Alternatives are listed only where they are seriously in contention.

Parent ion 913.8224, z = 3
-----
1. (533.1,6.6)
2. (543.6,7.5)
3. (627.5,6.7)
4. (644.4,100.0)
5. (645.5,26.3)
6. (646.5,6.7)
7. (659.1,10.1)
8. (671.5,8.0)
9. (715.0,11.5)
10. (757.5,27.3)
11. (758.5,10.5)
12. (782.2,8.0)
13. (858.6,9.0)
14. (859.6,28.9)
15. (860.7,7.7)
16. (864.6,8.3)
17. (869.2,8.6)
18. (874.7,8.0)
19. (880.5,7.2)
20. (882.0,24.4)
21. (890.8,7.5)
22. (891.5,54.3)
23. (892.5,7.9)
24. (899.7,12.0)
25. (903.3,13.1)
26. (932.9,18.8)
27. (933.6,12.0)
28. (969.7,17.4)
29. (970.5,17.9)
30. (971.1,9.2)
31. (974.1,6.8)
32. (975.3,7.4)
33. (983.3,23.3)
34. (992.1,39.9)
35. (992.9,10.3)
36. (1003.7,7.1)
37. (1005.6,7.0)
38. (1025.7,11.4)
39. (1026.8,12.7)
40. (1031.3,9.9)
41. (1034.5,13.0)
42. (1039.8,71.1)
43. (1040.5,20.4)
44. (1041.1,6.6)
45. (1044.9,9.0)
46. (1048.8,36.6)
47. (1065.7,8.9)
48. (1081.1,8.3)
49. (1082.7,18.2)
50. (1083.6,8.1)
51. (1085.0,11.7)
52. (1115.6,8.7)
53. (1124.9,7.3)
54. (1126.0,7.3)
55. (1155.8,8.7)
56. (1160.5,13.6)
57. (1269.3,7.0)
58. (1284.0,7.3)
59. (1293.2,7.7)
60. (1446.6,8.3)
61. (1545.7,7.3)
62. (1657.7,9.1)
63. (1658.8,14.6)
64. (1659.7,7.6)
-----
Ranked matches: {"[TMT6plex]-SILQC[Nethylmaleimide]SENSEVISHTIPNGK[TMT6plex]": "very likely"}
Mods: a TMT 6/10/11-plex tag on the N-terminus, N-ethylmaleimide on C5 and a TMT 6/10/11-plex tag on K20; Calculated mass: 2738.4315 Da; Mass error: +5.1 ppm; Bond coverage: 9 of 19; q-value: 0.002; Taxon: Mus musculus; Observed mass: 2738.445 Da
Fragment annotation: 627.5 y4-NH3, 644.4 y4, 645.5 y4 iso1, 659.1 b9^2, 671.5 b4, 757.5 y5, 758.5 y5 iso1, 858.6 y6, 899.7 b5, 983.3 b15-H2O^2, 992.1 b15^2, 1039.8 b16-H2O^2, 1048.8 b16^2, 1065.7 y8-NH3, 1082.7 y8, 1083.6 y8 iso1, 1115.6 b7, 1155.8 y18^2, 1657.7 b12

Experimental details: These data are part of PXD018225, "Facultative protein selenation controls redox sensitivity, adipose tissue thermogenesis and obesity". The biological material was derived from Mus musculus. Proteolysis: trypsin. Spectra were recorded on LTQ Orbitrap Velos using CID fragmentation. The fragment scans are low resolution (about ±0.5 m/z).